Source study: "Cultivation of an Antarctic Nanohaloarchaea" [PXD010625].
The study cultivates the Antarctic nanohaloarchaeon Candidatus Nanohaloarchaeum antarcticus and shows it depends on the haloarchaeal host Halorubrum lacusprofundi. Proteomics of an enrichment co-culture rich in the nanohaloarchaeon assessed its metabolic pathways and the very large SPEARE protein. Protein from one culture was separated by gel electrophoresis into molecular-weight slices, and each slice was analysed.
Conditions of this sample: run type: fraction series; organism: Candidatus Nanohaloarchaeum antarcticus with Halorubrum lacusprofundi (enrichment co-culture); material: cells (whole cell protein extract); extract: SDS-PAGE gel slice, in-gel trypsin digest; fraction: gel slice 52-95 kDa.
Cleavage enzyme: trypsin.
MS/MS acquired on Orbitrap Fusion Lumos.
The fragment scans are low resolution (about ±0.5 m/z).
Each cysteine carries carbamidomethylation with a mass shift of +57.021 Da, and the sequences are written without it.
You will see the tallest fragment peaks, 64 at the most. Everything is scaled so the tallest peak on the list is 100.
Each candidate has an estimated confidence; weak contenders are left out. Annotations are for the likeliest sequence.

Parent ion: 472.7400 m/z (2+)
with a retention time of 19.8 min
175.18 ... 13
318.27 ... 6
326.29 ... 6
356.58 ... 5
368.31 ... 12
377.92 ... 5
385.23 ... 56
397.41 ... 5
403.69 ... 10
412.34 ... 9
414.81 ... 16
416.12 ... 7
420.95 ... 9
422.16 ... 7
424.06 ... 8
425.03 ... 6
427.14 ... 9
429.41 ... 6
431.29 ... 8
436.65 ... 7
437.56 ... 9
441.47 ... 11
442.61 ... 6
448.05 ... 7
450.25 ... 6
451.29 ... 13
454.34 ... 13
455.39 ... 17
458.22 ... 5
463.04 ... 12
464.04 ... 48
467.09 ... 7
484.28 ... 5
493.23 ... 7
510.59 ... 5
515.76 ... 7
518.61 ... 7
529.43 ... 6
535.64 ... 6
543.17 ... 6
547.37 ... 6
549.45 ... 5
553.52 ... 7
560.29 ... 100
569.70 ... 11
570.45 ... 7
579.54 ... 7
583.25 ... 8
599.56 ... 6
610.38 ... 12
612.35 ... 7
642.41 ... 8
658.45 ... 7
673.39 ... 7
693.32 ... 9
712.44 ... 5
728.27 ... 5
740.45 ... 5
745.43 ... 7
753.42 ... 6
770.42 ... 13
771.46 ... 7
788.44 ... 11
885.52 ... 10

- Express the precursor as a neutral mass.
  That works out to 943.465 Da: (m/z − 1.00728) × 2.

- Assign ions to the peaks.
  175.18 is y_1 +R, 560.29 is y_4 +PQC, 788.44 is y_6 +LD, 385.23 is b_3 +RLD, 610.38 is b_5 +PQ, 770.42 is b_6 +C, 368.31 is b_3-NH3, 753.42 is b_6-NH3, 454.34 is a_4, 464.04 is precursor-H2O²⁺

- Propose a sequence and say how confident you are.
  RLDPQCR
Est. probability: 98%

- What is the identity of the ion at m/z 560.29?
  The peak at m/z 560.29 belongs to y_4, i.e. the last 4 residues (PQCR), charge 1+.